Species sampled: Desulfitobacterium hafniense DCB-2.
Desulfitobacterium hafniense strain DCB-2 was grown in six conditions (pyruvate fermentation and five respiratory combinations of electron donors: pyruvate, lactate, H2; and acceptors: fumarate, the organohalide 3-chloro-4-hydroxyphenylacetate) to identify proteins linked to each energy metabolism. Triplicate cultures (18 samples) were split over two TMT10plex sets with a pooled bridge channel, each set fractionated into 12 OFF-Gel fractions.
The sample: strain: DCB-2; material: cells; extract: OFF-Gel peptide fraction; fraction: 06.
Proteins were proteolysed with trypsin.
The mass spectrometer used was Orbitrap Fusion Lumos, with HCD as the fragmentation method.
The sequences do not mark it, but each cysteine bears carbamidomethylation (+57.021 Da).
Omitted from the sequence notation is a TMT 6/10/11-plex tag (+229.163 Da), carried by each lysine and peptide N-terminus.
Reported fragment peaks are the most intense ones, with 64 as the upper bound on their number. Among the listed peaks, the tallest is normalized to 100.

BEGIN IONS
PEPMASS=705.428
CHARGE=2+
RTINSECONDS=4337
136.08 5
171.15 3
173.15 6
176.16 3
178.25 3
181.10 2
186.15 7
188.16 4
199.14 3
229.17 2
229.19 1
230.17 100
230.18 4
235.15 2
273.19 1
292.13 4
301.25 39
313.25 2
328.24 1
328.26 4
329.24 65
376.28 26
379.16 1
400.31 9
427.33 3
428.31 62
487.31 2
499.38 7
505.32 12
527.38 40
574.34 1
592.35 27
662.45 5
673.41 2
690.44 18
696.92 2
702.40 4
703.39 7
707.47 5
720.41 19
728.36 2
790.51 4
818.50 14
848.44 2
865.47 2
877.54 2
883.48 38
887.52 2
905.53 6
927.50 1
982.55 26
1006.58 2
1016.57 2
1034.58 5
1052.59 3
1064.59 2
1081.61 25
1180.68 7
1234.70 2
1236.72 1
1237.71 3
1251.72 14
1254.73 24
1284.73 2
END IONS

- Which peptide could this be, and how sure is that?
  {"VVVYQSEK": "confident"}

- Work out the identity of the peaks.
  136.08 -> imm. Y; 171.15 -> int. VV-CO; 199.14 -> int. VV; 230.17 -> intact tag; 292.13 -> int. YQ; 301.25 -> a1; 329.24 -> b1; 376.28 -> y1; 379.16 -> int. YQS; 400.31 -> a2; 428.31 -> b2; 487.31 -> y2-H2O; 499.38 -> a3; 505.32 -> y2; 527.38 -> b3; 574.34 -> y3-H2O; 592.35 -> y3; 662.45 -> a4; 690.44 -> b4; 696.92 -> p-NH3++; 702.40 -> y4-H2O; 703.39 -> y4-NH3; 720.41 -> y4; 790.51 -> a5; 818.50 -> b5; 865.47 -> y5-H2O; 877.54 -> a6; 883.48 -> y5; 887.52 -> b6-H2O; 905.53 -> b6; 982.55 -> y6; 1006.58 -> a7; 1016.57 -> b7-H2O; 1034.58 -> b7; 1064.59 -> y7-NH3; 1081.61 -> y7

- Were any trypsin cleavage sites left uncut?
  No, none.